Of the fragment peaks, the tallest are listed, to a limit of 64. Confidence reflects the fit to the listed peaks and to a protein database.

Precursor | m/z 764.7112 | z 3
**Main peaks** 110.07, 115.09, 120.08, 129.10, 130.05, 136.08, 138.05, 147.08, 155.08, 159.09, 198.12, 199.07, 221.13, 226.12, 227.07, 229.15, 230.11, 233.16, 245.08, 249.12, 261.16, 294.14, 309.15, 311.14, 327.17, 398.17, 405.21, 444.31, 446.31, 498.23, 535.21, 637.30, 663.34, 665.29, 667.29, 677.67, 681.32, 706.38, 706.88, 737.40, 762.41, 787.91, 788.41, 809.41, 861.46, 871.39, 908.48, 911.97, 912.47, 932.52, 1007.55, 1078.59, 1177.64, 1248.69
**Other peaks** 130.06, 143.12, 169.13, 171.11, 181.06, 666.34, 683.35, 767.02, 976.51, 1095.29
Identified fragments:
120.08 imm. F
130.05 y1-NH3
136.08 imm. Y
147.08 y1
227.07 b2-H2O
245.08 b2
294.14 y2
309.15 int. PQT-H2O
327.17 int. PQT
398.17 int. YYA
405.21 y7++
535.21 y5-H2O
637.30 int. PQTFY
681.32 y6
683.35 y18+++
706.38 y13++
706.88 y13++ M+1
787.91 y14++
788.41 y14++ M+1
809.41 y7
908.48 y8
911.97 y16++
912.47 y16++ M+1
1007.55 y9
1078.59 y10
1177.64 y11
1248.69 y12
Putative IDs:
- EDPQTFYYAVAVVKKDSGFQ | secure, 99%
PTMs: none
Molecular formula: C106H154N24O33
Monoisotopic mass: 2291.1110 Da
Precursor error: +0.3 ppm
Matched intensity: 47%
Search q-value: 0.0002
Protein's organism: Homo sapiens
Observed mass: 2291.112 Da
Residues whose order the peaks leave open: E1-D2, P3-Q4, T5-F6, K15-G18

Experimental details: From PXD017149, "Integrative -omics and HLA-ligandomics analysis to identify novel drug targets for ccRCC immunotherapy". Organism: Homo sapiens. Recorded for this sample: material: tumor tissue; clinical group: clear cell renal cell carcinoma; extract: HLA class II peptides (Tü39 and L243 immunoprecipitation). The peptides under study were measured in the absence of a protease digestion step. Instrument: LTQ Orbitrap (fragmentation by HCD).